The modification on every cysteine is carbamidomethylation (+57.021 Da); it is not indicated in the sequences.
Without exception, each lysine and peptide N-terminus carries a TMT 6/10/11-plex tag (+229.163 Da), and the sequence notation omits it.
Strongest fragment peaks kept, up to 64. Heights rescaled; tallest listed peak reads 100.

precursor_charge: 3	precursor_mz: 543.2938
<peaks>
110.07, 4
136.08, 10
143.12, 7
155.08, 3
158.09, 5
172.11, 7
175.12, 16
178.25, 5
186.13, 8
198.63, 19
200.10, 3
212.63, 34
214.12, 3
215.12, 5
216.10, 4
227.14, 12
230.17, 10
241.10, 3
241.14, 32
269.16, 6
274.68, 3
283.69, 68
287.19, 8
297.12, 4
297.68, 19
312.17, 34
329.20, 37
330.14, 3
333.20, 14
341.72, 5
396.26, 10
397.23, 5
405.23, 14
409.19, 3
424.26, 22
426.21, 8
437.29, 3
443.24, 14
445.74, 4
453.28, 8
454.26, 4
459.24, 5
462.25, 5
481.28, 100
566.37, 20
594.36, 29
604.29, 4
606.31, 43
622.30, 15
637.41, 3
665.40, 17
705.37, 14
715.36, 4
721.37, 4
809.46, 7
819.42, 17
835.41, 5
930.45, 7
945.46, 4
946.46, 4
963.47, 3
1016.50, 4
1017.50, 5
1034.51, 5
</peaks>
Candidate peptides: not identified
Observed mass: 1626.860 Da

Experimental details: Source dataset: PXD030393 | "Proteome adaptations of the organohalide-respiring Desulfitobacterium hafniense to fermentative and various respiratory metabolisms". Sample organism: Desulfitobacterium hafniense DCB-2. Conditions of this sample: strain: DCB-2; material: cells; extract: OFF-Gel peptide fraction; fraction: 12. Peptides were produced with trypsin as the protease. Mass spectrometer Orbitrap Fusion Lumos, fragmentation HCD.